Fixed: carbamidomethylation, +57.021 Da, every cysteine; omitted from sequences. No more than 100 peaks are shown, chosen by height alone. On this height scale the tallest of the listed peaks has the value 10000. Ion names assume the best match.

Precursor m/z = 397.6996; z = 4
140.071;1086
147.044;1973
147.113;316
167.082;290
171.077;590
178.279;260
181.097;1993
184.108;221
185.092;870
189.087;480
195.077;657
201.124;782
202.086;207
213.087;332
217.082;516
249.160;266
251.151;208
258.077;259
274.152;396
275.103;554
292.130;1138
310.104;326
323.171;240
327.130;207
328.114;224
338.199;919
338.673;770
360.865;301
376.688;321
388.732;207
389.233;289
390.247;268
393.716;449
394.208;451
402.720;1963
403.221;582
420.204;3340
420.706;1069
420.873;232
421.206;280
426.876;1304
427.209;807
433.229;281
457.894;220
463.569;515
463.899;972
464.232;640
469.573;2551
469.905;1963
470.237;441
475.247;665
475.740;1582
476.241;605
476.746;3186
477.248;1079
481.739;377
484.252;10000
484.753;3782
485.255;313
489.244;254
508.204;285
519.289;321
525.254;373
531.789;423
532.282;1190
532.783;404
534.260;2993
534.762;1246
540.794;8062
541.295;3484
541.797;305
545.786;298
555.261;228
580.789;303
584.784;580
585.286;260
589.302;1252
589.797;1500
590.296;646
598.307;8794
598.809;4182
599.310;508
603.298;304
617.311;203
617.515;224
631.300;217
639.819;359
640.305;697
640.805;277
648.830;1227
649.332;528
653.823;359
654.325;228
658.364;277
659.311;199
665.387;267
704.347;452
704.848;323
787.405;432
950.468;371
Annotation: {"147.113": "y1", "189.087": "int. TD-CO", "217.082": "int. TD", "275.103": "b2-NH3", "292.130": "b2", "323.171": "y7^3+", "338.199": "y5^2+", "360.865": "y8^3+", "390.247": "y3", "393.716": "y6-H2O^2+", "394.208": "y6-NH3^2+", "402.720": "y6^2+", "403.221": "y6^2+ isotope", "475.247": "y7-H2O^2+", "475.740": "y7-NH3^2+", "476.241": "y7-NH3^2+ isotope", "484.252": "y7^2+", "484.753": "y7^2+ isotope", "485.255": "y7^2+ 2nd isotope", "508.204": "b4", "519.289": "y4", "531.789": "y8-H2O^2+", "532.282": "y8-NH3^2+", "532.783": "y8-NH3^2+ isotope", "540.794": "y8^2+", "541.295": "y8^2+ isotope", "541.797": "y8^2+ 2nd isotope", "589.302": "y9-H2O^2+", "589.797": "y9-NH3^2+", "590.296": "y9-NH3^2+ isotope", "598.307": "y9^2+", "598.809": "y9^2+ isotope", "599.310": "y9^2+ 2nd isotope", "648.830": "y10^2+", "649.332": "y10^2+ isotope", "658.364": "y5-NH3", "704.347": "y11-NH3^2+", "704.848": "y11-NH3^2+ isotope", "787.405": "y6-NH3", "950.468": "y7-NH3"}
Best hit: YQTDLYERERSK 99%
Modifications: none
Monoisotopic mass: 1586.7689 Da
Precursor mass error: +0.3 ppm
Bond coverage: 9 of 11
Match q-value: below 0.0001
From protein: Peptidyl-prolyl cis-trans isomerase-like 4 (PPIL4, Q8WUA2)
Protein's organism: Homo sapiens
Observed mass: 1586.769 Da
Order not fixed by the main ion series: Y1-Q2, R10-S11

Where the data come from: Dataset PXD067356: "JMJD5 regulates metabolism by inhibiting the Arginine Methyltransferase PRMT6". Organisms in this study: Homo sapiens and Mus musculus. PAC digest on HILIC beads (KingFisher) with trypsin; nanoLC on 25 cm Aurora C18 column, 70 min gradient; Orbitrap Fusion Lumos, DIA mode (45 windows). Experimental condition: genotype: JMJD5 catalytically dead mutant. Proteins were proteolysed with trypsin. Fragment spectra were generated by HCD and measured on Orbitrap Fusion Lumos.